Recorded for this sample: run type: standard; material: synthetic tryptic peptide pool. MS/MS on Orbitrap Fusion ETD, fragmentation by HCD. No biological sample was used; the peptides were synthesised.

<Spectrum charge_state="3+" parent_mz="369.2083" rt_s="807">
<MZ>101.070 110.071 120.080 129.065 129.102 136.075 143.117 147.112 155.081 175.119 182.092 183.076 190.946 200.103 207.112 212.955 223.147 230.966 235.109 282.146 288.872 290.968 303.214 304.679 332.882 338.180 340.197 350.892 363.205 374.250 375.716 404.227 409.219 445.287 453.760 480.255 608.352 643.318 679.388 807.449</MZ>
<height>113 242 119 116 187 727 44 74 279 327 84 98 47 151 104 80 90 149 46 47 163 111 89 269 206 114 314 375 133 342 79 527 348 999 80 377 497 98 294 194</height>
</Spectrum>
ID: QAVGAAYAAKR
Reliability: near certain, 99%
Modified residues: none | Calculated monoisotopic mass: 1104.6040 Da | Termini: one end was not made by the enzyme | Order not shown by the fragments: Q1-A2
Ions assigned: 175.119 = y1, 303.214 = y2, 374.250 = y3, 445.287 = y4, 223.147 = y4^2+, 608.352 = y5, 304.679 = y5^2+, 679.388 = y6, 340.197 = y6^2+, 375.716 = y7^2+, 807.449 = y8, 404.227 = y8^2+, 453.760 = y9^2+, 200.103 = b2, 182.092 = b2-H2O, 183.076 = b2-NH3, 282.146 = b3-NH3, 338.180 = b4-H2O, 409.219 = b5-H2O, 480.255 = b6-H2O, 643.318 = b7-H2O, 101.070 = a1, 363.205 = prec-H2O^3+, 129.065 = int(GA), 207.112 = int(AY-CO), 235.109 = int(AY), 136.075 = imm(Y)